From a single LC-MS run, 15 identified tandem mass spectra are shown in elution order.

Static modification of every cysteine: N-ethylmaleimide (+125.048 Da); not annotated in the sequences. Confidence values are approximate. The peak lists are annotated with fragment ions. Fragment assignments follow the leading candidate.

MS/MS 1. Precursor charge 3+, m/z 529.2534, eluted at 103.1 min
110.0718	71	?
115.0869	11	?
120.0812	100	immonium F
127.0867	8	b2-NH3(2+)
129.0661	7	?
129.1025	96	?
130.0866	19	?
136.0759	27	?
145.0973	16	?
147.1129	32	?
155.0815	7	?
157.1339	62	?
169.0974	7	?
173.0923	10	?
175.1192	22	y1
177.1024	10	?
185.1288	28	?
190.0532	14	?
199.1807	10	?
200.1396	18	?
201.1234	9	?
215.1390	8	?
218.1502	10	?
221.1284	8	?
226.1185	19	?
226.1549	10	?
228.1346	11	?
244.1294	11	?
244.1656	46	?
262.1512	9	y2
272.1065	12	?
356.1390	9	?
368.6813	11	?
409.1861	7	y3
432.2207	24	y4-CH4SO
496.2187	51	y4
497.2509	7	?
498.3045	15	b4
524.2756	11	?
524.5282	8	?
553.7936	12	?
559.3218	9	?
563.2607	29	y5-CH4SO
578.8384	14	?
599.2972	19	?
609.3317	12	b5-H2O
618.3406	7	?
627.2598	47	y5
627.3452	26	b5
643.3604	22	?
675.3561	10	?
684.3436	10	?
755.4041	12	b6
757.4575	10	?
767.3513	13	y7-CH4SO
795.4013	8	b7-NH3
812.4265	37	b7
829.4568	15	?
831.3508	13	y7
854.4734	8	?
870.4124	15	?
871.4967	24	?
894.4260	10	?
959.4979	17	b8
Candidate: LRDIEQGFMSM[Oxidation]SR
Probability correct: 99%
Precursor error: -0.3 ppm
Intensity explained: 35%
Backbone bonds with an ion: 9 of 12
Precursor neutral mass: 1584.738 Da

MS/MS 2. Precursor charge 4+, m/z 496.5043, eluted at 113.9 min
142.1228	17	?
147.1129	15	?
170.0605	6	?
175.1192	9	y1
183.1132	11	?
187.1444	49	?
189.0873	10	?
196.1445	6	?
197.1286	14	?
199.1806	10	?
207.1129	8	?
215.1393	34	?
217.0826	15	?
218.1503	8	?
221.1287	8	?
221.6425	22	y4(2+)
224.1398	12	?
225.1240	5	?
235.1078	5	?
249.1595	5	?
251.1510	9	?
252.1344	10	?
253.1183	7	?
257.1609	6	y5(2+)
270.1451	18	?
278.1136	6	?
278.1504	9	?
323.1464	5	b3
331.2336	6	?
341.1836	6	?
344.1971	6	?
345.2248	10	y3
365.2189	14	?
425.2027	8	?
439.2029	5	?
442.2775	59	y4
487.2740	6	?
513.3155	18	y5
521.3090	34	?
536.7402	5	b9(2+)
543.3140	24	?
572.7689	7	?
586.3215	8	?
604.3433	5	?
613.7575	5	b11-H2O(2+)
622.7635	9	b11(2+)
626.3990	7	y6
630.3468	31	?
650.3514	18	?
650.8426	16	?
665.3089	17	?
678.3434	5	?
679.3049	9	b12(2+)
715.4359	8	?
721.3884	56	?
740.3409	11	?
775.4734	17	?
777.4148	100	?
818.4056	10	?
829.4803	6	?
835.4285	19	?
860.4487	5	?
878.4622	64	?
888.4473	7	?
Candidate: NAHYDKLDDDGIIAPGIR
Probability correct: 90%
Precursor error: +1.2 ppm
Intensity explained: 17%
Backbone bonds with an ion: 8 of 17
Precursor neutral mass: 1981.988 Da
Probably mixed in: ITFSPDLAK [z=2] - y1 147.1129, b2 215.1393, y2 218.1503, y3 331.2336, y5 543.3140, y6 630.3468, y7 777.4148, y8 878.4622

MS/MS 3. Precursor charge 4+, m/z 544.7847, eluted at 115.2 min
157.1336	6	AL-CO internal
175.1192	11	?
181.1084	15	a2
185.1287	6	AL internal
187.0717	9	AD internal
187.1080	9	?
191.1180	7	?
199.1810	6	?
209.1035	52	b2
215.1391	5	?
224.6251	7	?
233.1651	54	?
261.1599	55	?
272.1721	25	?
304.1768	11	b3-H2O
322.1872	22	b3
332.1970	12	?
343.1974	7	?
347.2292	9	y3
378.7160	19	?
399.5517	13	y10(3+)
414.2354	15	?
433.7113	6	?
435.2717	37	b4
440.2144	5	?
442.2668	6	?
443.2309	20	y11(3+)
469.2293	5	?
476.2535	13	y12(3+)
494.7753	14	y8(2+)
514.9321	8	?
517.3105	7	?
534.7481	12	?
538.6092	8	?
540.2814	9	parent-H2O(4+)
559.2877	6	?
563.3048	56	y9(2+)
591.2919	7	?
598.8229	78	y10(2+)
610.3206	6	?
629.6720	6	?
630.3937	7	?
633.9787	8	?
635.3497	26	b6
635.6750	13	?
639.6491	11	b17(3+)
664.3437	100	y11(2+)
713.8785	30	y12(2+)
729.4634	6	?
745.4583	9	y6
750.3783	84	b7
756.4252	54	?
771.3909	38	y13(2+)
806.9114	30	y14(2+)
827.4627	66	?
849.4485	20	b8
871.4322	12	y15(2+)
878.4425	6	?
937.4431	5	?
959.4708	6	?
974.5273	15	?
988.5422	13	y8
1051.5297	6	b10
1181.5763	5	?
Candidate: HALLEADVMAHQDRIESIK
Probability correct: 99%
Precursor error: -0.4 ppm
Intensity explained: 60%
Backbone bonds with an ion: 13 of 18
Precursor neutral mass: 2175.110 Da

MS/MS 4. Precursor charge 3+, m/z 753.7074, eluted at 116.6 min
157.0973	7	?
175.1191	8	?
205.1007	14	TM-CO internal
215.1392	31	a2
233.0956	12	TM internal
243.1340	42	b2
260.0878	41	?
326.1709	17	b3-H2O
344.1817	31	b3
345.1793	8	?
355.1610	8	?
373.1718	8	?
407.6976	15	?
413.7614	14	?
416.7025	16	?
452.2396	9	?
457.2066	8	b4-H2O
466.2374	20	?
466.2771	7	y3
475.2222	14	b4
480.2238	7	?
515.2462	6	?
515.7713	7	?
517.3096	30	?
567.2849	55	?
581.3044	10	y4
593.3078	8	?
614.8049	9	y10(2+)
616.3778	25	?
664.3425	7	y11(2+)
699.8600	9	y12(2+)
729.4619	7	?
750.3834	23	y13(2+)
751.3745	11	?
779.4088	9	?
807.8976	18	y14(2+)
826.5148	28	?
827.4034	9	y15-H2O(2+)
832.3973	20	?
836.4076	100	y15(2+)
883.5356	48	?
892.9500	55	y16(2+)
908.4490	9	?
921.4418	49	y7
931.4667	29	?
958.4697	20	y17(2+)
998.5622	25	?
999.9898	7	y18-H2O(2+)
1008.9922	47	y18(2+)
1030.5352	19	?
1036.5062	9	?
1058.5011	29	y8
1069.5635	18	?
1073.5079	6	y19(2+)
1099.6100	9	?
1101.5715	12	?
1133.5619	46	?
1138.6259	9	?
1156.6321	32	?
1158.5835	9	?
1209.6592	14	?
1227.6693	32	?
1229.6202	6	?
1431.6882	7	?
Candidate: IETMLGDTAVAVHPQDDRYK
Probability correct: 99%
Precursor error: +0.1 ppm
Intensity explained: 45%
Backbone bonds with an ion: 14 of 19
Precursor neutral mass: 2258.100 Da
Probably mixed in: LREGQTM[Oxidation]VVAGTDGPIVTQIR [z=3] - y1 175.1191, y4 517.3096, y5 616.3778, y6 729.4619, y7 826.5148, b7 832.3973, y8 883.5356, b8 931.4667, y9 998.5622, b9 1030.5352, y10 1099.6100, b10 1101.5715, y11 1156.6321, y12 1227.6693, b14 1431.6882

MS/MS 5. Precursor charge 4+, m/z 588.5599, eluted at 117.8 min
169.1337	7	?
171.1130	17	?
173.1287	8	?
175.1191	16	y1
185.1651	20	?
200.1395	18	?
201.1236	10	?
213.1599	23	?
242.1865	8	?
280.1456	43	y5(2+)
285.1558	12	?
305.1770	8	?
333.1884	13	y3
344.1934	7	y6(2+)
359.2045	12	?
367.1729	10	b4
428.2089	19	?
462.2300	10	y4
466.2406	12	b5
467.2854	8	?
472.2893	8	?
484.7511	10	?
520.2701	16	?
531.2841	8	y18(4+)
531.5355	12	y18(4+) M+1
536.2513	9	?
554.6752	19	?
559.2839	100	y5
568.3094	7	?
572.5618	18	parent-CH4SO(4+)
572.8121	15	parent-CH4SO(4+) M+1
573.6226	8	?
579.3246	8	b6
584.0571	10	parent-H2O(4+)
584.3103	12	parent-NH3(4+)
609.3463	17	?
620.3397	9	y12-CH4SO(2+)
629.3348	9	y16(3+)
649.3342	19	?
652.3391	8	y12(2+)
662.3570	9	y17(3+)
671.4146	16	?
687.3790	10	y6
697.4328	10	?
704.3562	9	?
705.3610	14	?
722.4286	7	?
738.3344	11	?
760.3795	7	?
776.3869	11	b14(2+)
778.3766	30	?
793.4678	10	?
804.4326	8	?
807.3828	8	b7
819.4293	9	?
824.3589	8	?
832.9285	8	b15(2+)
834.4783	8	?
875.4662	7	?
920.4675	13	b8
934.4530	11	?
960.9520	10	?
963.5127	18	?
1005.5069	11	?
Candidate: AGTHVLCIKDM[Oxidation]AGLLKPESAR
Probability correct: 99%
Precursor error: -1.4 ppm
Intensity explained: 44%
Backbone bonds with an ion: 13 of 20
Precursor neutral mass: 2350.210 Da

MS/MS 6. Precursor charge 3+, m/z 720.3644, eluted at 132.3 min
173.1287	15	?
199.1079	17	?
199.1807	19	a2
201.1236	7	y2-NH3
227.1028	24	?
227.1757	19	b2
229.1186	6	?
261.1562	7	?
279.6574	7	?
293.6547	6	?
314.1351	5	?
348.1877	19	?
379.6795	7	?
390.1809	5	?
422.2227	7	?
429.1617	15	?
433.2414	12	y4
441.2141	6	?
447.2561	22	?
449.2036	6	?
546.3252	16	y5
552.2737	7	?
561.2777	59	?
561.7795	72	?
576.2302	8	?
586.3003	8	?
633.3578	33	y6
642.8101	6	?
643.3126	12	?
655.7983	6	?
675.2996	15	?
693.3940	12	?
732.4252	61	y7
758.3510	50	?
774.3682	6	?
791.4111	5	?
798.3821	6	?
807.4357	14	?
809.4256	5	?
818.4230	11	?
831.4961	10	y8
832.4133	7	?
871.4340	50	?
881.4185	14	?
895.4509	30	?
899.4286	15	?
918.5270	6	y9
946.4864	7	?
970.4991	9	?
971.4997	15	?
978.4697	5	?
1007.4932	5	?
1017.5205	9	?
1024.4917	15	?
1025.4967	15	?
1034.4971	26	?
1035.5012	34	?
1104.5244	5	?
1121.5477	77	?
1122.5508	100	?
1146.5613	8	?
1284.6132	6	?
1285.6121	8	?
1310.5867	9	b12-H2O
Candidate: LIVEEAQNDDNSVVSLSQAK
Probability correct: 90%
Precursor error: -1.8 ppm
Intensity explained: 17%
Backbone bonds with an ion: 7 of 19
Precursor neutral mass: 2158.071 Da
Probably mixed in: M[Oxidation]IHITGETIEAQDDQSLLK [z=3] - b7 798.3821, y7 818.4230, b8 899.4286, y8 946.4864, y9 1017.5205, y10 1146.5613

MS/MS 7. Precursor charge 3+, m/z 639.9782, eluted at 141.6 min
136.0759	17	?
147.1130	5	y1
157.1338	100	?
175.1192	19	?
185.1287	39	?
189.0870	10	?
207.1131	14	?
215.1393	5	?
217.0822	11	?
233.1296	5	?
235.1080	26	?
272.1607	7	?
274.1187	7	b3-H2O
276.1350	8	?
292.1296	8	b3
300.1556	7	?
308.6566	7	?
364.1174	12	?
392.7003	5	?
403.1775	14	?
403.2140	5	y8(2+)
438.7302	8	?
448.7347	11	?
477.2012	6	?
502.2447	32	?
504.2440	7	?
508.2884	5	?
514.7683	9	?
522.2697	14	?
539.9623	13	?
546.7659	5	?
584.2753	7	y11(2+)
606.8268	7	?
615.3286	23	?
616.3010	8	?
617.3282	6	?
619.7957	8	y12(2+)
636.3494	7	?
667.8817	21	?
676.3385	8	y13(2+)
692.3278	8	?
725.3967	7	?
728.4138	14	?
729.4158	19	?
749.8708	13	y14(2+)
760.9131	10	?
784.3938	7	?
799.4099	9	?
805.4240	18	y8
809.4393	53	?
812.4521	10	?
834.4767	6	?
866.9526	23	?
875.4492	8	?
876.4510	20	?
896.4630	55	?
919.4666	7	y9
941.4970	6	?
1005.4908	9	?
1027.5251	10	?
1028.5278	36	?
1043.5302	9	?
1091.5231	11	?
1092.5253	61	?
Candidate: SGFQFLATM[Oxidation]NPGGDFGKK
Probability correct: 90%
Precursor error: +1.9 ppm
Intensity explained: 9%
Backbone bonds with an ion: 8 of 17
Precursor neutral mass: 1916.913 Da

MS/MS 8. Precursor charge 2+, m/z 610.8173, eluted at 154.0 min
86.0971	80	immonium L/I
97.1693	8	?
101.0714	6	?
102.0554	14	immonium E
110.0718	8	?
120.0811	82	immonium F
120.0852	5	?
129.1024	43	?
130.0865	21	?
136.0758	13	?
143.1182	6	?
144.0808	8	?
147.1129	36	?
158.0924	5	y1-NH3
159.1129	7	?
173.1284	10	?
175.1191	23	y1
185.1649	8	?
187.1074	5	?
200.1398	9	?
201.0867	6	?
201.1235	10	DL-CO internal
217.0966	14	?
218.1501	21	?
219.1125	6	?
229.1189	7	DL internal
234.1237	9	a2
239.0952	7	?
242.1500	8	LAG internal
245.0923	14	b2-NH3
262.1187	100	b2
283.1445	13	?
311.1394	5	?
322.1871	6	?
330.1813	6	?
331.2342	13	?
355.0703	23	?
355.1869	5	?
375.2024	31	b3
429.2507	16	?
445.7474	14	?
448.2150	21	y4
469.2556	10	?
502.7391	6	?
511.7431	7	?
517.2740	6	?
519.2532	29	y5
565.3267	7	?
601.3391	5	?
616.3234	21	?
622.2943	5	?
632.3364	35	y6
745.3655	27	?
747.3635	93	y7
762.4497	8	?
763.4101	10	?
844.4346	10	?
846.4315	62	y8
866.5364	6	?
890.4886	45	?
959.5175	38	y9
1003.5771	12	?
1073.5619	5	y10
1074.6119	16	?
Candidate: FNLVDLAGSER
Probability correct: 99%
Precursor error: +0.3 ppm
Intensity explained: 55%
Backbone bonds with an ion: 8 of 10
Precursor neutral mass: 1219.620 Da

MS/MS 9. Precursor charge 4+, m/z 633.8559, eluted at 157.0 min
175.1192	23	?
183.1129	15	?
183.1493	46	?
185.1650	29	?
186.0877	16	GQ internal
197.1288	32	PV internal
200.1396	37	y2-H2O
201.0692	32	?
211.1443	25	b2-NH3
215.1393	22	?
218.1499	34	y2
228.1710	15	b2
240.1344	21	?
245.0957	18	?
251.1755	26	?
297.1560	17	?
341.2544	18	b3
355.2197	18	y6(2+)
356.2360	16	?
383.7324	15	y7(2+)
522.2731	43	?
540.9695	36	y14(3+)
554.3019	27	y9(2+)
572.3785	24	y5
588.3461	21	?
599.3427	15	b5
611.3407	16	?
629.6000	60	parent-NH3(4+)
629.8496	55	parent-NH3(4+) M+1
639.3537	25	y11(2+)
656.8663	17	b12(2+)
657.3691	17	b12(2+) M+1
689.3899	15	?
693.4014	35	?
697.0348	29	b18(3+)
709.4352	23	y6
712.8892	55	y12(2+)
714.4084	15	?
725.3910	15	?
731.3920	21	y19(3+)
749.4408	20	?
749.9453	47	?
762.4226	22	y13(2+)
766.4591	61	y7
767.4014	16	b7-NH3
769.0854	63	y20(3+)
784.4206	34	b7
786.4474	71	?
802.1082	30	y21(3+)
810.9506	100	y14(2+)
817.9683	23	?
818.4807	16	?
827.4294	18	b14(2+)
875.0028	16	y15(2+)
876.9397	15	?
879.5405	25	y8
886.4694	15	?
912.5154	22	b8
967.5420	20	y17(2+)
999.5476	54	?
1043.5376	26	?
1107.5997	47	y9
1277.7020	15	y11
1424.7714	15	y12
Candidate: KVIEEGQKPVFGICLGHQLLAK
Probability correct: 99%
Precursor error: +0.4 ppm
Intensity explained: 61%
Backbone bonds with an ion: 17 of 21
Precursor neutral mass: 2531.394 Da

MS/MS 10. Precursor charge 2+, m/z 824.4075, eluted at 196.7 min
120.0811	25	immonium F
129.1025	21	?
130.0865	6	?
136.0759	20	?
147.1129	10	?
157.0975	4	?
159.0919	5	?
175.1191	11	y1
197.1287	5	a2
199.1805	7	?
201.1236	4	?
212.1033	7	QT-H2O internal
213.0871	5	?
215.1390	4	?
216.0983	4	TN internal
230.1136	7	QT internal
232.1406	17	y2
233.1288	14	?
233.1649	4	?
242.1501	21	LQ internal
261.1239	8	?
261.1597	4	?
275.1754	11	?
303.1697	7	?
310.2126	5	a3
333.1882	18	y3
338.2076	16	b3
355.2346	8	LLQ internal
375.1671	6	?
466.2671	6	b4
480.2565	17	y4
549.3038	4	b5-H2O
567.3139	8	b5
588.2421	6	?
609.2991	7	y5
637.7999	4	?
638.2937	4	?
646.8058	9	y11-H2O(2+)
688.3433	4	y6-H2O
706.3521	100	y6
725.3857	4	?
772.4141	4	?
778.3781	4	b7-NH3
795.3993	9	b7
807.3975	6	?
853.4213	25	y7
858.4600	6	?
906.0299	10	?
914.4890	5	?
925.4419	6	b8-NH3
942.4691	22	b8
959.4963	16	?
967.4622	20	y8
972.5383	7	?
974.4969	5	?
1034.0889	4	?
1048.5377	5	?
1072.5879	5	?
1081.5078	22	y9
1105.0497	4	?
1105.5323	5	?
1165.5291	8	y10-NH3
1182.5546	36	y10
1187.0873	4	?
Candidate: [Gln->pyro-Glu]-QLLQTNNFPEFTGR
Probability correct: 99%
Precursor error: -2.9 ppm
Intensity explained: 65%
Backbone bonds with an ion: 11 of 13
Precursor neutral mass: 1646.800 Da

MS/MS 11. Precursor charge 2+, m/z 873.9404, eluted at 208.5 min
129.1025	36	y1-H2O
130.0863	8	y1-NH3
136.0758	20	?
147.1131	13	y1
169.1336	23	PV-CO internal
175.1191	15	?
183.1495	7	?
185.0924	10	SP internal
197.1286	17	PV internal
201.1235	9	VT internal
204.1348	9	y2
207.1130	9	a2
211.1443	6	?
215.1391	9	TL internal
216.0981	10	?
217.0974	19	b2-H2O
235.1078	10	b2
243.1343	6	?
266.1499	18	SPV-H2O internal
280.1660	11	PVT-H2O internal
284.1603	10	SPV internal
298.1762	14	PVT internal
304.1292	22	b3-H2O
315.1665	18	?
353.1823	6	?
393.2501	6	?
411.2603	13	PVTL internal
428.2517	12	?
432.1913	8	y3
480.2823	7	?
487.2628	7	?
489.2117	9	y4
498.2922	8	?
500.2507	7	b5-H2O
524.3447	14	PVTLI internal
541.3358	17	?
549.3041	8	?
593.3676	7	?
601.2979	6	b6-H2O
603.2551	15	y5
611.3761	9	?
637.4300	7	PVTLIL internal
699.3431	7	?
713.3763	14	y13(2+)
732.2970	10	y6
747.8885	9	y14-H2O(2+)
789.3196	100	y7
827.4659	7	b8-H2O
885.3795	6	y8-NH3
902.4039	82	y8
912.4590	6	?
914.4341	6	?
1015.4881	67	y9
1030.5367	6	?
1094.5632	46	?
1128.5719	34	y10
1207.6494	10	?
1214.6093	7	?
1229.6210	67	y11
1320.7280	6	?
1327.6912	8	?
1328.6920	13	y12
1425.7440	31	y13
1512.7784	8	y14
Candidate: FSSPVTLILGENGCGK
Probability correct: 99%
Precursor error: +0.2 ppm
Intensity explained: 74%
Backbone bonds with an ion: 14 of 15
Precursor neutral mass: 1745.866 Da

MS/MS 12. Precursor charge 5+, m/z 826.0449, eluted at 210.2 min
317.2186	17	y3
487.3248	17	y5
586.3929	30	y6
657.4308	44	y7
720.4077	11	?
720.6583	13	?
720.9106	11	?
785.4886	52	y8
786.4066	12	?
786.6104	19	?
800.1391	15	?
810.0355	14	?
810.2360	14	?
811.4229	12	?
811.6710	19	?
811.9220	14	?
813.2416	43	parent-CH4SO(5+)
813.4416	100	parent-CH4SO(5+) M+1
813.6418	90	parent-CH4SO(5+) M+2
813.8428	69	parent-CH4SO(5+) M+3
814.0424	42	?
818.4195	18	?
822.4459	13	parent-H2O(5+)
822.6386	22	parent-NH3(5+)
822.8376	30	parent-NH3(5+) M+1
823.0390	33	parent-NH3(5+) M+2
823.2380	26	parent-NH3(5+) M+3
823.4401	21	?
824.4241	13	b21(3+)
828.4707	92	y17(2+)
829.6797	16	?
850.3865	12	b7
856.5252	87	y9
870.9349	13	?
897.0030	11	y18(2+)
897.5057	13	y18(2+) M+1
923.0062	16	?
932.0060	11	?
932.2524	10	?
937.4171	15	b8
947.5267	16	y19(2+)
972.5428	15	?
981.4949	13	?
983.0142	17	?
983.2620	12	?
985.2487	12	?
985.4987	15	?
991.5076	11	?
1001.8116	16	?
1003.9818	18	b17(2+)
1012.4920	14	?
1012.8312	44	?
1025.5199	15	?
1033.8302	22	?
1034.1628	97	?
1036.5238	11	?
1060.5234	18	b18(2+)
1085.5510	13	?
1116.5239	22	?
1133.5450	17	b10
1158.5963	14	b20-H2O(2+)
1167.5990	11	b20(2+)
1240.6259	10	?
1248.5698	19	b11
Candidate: VVGM[Oxidation]HYFSPVDKM[Oxidation]QLLEIITHPGTSKDTIAQAVAVGLK
Probability correct: 90%
Precursor error: +5.8 ppm
Intensity explained: 59%
Backbone bonds with an ion: 15 of 37
Precursor neutral mass: 4125.188 Da

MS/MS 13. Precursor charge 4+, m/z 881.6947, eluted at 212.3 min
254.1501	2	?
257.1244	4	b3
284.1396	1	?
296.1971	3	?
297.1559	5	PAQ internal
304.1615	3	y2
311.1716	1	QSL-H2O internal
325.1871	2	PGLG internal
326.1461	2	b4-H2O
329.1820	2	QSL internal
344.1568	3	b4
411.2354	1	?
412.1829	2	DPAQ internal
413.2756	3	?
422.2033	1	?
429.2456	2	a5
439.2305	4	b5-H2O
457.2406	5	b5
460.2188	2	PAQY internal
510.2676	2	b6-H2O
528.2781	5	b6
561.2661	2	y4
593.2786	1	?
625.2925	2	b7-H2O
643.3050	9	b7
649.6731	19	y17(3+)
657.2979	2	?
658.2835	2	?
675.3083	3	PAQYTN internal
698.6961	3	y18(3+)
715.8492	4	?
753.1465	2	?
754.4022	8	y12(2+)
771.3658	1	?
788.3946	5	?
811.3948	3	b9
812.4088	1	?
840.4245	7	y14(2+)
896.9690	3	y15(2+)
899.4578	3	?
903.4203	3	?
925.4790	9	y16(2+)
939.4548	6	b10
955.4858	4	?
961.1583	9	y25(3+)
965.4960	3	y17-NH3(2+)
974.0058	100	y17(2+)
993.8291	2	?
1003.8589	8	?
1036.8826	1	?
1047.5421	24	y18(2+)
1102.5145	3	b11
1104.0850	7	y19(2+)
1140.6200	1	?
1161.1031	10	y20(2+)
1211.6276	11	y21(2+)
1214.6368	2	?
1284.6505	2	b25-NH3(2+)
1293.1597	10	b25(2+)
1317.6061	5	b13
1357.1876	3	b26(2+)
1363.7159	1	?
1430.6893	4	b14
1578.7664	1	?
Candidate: AGQSLADPAQYTNLFPGLGDALRVEQHLQEER
Probability correct: 99%
Precursor error: +0.2 ppm
Intensity explained: 84%
Backbone bonds with an ion: 20 of 31
Precursor neutral mass: 3522.750 Da

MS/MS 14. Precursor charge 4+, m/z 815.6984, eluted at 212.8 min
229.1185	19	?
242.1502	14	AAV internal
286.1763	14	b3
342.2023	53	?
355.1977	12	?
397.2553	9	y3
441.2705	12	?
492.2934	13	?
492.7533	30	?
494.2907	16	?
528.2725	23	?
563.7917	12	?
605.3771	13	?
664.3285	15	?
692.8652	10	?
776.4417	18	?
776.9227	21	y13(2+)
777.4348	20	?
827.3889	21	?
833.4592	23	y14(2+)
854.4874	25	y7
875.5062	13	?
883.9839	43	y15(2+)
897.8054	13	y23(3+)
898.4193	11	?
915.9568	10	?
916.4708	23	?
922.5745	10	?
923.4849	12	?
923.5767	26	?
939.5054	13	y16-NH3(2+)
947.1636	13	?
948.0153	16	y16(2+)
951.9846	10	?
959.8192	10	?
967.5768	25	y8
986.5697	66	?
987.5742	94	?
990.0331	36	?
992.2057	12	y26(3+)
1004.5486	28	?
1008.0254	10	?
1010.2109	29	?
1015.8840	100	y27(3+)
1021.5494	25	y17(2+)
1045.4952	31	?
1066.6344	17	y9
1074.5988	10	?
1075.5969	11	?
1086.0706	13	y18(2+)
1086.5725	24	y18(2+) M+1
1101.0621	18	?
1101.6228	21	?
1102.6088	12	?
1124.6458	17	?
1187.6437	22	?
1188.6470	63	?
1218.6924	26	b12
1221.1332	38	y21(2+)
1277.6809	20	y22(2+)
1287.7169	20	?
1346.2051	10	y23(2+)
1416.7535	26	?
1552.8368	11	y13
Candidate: TIAAVLHLGNVEFQTIEDELVISNKQHLK
Probability correct: 99%
Precursor error: +1.0 ppm
Intensity explained: 35%
Backbone bonds with an ion: 15 of 28
Precursor neutral mass: 3258.764 Da
Probably mixed in: IVEVSNPIIM[Oxidation]DLLR [z=2] - b3 342.2023, b4 441.2705, y8 986.5697, y10 1187.6437

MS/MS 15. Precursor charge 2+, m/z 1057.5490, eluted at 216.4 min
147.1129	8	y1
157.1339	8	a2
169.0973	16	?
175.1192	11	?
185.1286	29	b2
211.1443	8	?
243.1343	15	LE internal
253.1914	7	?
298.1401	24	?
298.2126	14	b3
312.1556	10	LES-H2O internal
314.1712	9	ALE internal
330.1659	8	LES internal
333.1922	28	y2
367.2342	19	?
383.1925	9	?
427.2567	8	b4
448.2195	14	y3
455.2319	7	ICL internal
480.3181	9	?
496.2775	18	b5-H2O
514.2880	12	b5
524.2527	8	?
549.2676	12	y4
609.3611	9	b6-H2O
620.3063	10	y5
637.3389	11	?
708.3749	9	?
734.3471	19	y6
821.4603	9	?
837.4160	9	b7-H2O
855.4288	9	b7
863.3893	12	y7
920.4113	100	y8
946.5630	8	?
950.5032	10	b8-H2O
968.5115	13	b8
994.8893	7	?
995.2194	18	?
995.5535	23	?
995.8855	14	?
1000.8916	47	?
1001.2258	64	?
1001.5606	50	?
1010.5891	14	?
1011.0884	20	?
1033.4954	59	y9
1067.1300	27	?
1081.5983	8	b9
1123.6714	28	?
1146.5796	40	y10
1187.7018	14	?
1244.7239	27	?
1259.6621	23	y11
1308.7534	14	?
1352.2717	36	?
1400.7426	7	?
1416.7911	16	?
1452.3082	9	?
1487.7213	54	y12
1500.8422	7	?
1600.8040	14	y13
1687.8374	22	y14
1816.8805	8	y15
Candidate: LALESICLLLGENATDWK
Probability correct: 99%
Precursor error: +3.3 ppm
Intensity explained: 51%
Backbone bonds with an ion: 16 of 17
Precursor neutral mass: 2113.083 Da

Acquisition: The origin of the sample is Drosophila melanogaster. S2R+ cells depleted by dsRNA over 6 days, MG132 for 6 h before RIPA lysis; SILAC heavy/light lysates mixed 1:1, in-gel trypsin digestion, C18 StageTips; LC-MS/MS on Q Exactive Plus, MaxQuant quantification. Recorded for this sample: strain: S2R+; material: cells; genotype: control knockdown (lacZ dsRNA). Digestion enzyme: trypsin. Acquisition details: instrument Q Exactive Plus, fragmentation HCD.